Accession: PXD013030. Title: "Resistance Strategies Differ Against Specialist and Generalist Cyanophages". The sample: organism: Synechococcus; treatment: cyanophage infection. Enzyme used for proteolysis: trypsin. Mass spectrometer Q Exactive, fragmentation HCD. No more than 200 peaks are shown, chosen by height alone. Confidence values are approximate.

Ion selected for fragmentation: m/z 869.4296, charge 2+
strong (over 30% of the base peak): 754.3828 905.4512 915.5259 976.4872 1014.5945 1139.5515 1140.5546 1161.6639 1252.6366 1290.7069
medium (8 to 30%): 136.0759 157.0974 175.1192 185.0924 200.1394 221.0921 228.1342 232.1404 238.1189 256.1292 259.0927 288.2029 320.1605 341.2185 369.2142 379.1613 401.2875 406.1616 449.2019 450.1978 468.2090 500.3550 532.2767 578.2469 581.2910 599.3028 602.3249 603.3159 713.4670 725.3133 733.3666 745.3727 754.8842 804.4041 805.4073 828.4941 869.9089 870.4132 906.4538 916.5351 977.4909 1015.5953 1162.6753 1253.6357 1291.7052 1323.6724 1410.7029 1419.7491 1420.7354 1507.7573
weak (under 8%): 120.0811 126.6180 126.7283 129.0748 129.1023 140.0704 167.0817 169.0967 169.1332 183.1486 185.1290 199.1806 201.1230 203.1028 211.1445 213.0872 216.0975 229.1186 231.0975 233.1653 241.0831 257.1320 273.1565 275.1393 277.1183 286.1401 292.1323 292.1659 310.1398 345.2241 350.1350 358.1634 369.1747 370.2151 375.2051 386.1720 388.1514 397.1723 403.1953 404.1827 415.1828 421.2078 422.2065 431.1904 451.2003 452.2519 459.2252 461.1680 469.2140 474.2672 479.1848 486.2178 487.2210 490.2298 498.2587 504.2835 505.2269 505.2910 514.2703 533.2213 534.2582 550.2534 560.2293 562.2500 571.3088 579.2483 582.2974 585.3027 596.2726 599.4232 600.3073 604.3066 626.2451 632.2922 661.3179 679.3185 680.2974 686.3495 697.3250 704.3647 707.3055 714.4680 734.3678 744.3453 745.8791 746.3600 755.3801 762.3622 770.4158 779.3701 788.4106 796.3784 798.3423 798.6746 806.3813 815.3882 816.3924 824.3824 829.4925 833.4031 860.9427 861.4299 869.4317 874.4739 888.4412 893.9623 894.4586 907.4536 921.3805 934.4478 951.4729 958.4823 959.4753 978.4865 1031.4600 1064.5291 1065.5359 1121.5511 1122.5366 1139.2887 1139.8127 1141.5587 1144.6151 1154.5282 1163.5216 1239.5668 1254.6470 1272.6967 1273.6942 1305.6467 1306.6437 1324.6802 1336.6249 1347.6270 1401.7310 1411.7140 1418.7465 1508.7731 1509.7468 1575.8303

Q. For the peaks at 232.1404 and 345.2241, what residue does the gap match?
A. For a gap of 113.0837, the match is leucine or isoleucine (L/I), with residue mass 113.0841.

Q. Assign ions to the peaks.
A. imm. Y = 136.0759 | y1 = 175.1192 | a2 = 203.1028 | b2-H2O = 213.0872 | b2 = 231.0975 | y2 = 232.1404 | internal PSA-H2O = 238.1189 | internal PSA = 256.1292 | internal PSA+i = 257.1320 | internal TPS = 286.1401 | b3-H2O = 310.1398 | y3 = 345.2241 | internal PSAL = 369.2142 | internal PSAL+i = 370.2151 | b4-H2O = 397.1723 | b4 = 415.1828 | b5-H2O = 468.2090 | b5-H2O+i = 469.2140 | y4 = 474.2672 | b5 = 486.2178 | b5+i = 487.2210 | internal PSALY = 532.2767 | a6 = 571.3088 | b6-H2O = 581.2910 | b6-H2O+i = 582.2974 | y5-NH3 = 585.3027 | b6 = 599.3028 | b6+i = 600.3073 | y5 = 602.3249 | internal PSALYA = 603.3159 | y6 = 733.3666 | a7 = 734.3678 | y14-H2O^2 = 745.3727 | y14-H2O^2+i = 745.8791 | y14^2 = 754.3828 | y14^2+i = 754.8842 | y14^2+2i = 755.3801 | b7 = 762.3622 | y7 = 804.4041 | a8 = 805.4073 | b8-H2O = 815.3882 | b8-H2O+i = 816.3924 | b8 = 833.4031 | prec^2 = 869.4317 | y8 = 905.4512 | a9 = 906.4538 | a9+i = 907.4536 | b9 = 934.4478 | y9-H2O = 958.4823 | y9 = 976.4872 | y9+i = 977.4909 | y9+2i = 978.4865 | y10-H2O = 1121.5511 | y10 = 1139.5515 | y10+i = 1140.5546 | y10+2i = 1141.5587 | y11 = 1252.6366 | y11+i = 1253.6357 | y11+2i = 1254.6470 | y12 = 1323.6724 | y12+i = 1324.6802 | y13 = 1410.7029 | y13+i = 1411.7140 | y14 = 1507.7573 | y14+i = 1508.7731

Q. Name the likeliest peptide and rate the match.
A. ETPSALYATAMQELGR
Probability: 99%
Further peaks fit a co-eluting peptide: YGVEEFVSDNVVILR, 2+, precursor 869.96. Ions: b2 = 221.0921 | y2 = 288.2029 | b3 = 320.1605 | y3 = 401.2875 | b4 = 449.2019 | y4 = 500.3550 | b5 = 578.2469 | y5 = 599.4232 | y6 = 713.4670 | b6 = 725.3133 | b7 = 824.3824 | y7 = 828.4941 | y8 = 915.5259 | y9 = 1014.5945 | y10 = 1161.6639 | y11 = 1290.7069 | y12 = 1419.7491 | y14 = 1575.8303